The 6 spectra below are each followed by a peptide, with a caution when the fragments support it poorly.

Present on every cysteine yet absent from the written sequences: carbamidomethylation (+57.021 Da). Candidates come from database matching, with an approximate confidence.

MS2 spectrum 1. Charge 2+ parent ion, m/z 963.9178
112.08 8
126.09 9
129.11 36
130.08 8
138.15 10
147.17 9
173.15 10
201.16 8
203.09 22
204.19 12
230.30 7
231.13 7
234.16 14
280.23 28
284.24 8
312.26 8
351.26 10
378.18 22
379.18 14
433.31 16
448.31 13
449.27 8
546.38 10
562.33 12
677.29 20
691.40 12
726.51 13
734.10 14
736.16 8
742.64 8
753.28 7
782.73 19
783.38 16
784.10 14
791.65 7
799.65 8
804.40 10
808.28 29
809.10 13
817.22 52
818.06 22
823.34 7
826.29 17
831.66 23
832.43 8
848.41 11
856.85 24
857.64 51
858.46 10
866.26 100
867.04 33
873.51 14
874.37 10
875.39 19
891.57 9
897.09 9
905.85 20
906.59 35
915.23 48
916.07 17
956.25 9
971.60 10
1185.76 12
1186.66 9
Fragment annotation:
| m/z | ion |
|---|---|
| 129.11 | y1-H2O |
| 147.17 | y1 |
| 280.23 | b3-H3PO4 |
| 378.18 | b3 |
| 433.31 | y4 |
| 546.38 | b5-H3PO4 |
| 562.33 | y5 |
| 691.40 | y6 |
| 804.40 | y7 |
| 831.66 | y15-H3PO4^2 or y14^2 |
| 873.51 | y8-H3PO4 |
| 874.37 | y8-H3PO4 M+1 |
| 915.23 | precursor-H3PO4^2 |
| 956.25 | b8 |
| 971.60 | y8 |
| 1185.76 | y11-H3PO4 |
First choice: S[+79.9663]PLVS[+79.9663]PSKS[+79.9663]LEEGTKK [0.60]; alternatively S[+79.9663]PLVS[+79.9663]PS[+79.9663]KSLEEGTKK [0.35]
The fragments leave the site open.

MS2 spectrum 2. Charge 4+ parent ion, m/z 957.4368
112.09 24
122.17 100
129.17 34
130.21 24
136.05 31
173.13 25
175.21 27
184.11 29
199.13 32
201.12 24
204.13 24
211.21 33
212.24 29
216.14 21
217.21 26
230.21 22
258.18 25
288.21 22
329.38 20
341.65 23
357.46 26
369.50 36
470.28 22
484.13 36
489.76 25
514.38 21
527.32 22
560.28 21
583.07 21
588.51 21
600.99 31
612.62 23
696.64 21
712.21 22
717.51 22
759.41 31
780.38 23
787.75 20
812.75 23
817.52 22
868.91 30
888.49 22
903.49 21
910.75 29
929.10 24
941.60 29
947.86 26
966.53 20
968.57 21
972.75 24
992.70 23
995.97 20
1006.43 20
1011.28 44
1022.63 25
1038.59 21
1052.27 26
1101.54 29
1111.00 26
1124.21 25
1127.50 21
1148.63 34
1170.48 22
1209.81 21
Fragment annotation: none
First choice: no peptide assigned

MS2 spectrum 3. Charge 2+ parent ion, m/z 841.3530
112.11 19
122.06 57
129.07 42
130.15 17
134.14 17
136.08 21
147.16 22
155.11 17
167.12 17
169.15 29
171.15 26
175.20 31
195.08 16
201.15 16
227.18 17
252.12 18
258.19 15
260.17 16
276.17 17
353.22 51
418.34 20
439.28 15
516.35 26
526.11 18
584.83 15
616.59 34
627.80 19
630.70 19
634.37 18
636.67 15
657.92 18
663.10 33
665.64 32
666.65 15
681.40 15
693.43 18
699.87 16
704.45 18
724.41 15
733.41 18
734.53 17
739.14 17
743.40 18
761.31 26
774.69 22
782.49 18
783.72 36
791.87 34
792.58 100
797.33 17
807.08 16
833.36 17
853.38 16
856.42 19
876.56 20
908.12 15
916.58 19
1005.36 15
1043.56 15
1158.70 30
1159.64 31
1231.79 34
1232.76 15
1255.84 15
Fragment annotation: none
First choice: unidentified

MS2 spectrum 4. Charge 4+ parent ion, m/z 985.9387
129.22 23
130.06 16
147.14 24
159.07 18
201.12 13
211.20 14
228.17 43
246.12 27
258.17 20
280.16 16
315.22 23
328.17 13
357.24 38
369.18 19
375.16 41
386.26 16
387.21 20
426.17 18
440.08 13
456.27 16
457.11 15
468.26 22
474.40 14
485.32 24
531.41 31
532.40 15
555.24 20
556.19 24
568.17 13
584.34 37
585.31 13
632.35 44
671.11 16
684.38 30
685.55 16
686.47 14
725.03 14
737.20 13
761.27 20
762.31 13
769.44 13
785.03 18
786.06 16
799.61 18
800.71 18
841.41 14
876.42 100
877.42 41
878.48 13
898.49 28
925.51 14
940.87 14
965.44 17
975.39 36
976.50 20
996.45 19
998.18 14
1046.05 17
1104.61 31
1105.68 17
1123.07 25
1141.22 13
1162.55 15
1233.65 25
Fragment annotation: none
First choice: not identified

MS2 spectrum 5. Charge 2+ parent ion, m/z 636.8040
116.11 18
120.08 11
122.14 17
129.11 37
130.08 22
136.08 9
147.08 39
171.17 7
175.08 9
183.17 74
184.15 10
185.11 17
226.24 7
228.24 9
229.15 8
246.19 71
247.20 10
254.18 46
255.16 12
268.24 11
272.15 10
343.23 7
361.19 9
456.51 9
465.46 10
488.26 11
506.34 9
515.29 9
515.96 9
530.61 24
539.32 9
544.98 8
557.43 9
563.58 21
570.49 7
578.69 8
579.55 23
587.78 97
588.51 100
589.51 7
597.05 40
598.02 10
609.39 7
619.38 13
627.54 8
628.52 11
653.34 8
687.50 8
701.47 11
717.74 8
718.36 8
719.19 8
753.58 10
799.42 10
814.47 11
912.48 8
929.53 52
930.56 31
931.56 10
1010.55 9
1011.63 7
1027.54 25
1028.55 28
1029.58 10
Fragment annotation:
| m/z | ion |
|---|---|
| 120.08 | immonium F |
| 129.11 | y1-H2O |
| 147.08 | y1 |
| 228.24 | y2-H2O |
| 246.19 | y2 |
| 254.18 | b2-H2O |
| 272.15 | b2 |
| 361.19 | y3 |
| 465.46 | b8-H3PO4^2 |
| 488.26 | b4-H3PO4 |
| 579.55 | y9^2 |
| 587.78 | precursor-H3PO4^2 |
| 687.50 | y6 |
| 701.47 | b6-H3PO4 |
| 799.42 | b6 |
| 814.47 | b7-H3PO4 |
| 912.48 | b7 |
| 929.53 | b8-H3PO4 |
| 930.56 | b8-H3PO4 M+1 |
| 1010.55 | b8-NH3 |
| 1011.63 | b8-NH3 M+1 |
| 1027.54 | b8 |
| 1028.55 | b9-H3PO4 |
| 1029.58 | b9-H3PO4 M+1 |
First choice: DRFS[+79.9663]VNLDVK [0.99]

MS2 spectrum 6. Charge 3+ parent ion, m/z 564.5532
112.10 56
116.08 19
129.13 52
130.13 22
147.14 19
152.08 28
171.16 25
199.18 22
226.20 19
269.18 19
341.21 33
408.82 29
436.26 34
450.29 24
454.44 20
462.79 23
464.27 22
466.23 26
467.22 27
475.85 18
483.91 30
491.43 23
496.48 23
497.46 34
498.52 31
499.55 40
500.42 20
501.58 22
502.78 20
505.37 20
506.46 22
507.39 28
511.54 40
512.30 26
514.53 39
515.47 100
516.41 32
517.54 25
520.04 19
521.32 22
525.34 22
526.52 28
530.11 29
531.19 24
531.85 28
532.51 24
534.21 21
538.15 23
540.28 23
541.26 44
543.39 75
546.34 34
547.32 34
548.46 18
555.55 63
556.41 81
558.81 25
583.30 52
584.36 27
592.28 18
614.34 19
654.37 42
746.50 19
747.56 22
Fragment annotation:
| m/z | ion |
|---|---|
| 129.13 | y1-H2O |
| 147.14 | y1 |
| 436.26 | y4 |
| 506.46 | b10-H3PO4^2 |
| 507.39 | y9^2 |
| 521.32 | b4 |
| 555.55 | b10^2 |
| 558.81 | precursor-H2O^3 |
| 583.30 | y5 |
| 592.28 | b5 |
| 654.37 | y6 |
First choice: T[+79.9663]HSDASDDEAFTTSK [0.65]; alternatively THS[+79.9663]DASDDEAFTTSK [0.20]; alternatively THSDAS[+79.9663]DDEAFTTSK [0.10]
The fragments leave the site open.

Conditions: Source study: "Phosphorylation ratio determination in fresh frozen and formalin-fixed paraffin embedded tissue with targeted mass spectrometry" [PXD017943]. The sample was prepared from Homo sapiens. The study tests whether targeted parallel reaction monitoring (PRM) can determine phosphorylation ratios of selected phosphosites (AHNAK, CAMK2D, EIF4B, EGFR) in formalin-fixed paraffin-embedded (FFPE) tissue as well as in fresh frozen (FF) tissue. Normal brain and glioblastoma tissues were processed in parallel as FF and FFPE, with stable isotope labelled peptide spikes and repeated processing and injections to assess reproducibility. These spectra were measured on Orbitrap Fusion Lumos. Fragment m/z values are accurate only to about 0.5.